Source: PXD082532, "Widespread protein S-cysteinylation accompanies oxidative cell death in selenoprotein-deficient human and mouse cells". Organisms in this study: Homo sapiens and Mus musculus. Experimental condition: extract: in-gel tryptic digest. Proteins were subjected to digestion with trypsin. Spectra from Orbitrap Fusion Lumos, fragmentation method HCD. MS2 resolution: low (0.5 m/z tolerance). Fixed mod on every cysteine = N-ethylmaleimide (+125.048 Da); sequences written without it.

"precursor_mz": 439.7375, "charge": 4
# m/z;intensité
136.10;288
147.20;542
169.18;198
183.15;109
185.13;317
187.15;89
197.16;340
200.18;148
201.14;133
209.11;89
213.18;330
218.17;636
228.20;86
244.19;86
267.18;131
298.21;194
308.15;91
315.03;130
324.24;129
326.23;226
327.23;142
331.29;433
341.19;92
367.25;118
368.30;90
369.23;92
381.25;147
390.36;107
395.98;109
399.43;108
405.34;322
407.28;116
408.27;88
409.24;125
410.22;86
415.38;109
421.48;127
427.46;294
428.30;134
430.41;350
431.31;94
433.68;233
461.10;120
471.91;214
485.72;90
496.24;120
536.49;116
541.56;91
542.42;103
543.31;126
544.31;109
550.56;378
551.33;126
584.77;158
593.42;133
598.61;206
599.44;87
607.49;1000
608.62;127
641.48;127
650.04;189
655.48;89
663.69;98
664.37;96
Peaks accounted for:
147.20 y1
218.17 y2
331.29 y3
430.41 y4
197.16 b2
326.23 b3
550.56 b9++
607.49 b10++
405.34 b10+++
200.18 y2-H2O
409.24 b4-H2O
169.18 a2
298.21 a3
136.10 immonium Y
431.31 y4 M+1
Possible sequences:
- [+26.0157]-LGETYKDHENIVIAK (fairly high, 85%)
- anything else (very low, 15%)
Monoisotopic mass: 1754.9203 Da
Precursor mass error: +0.3 ppm
Explained intensity: 45%
From protein: Protein disulfide-isomerase (P4HB, P07237)
Location: 410-424
Neutral mass: 1754.921 Da
Residues whose order the peaks leave open: L1-G2, T4-E9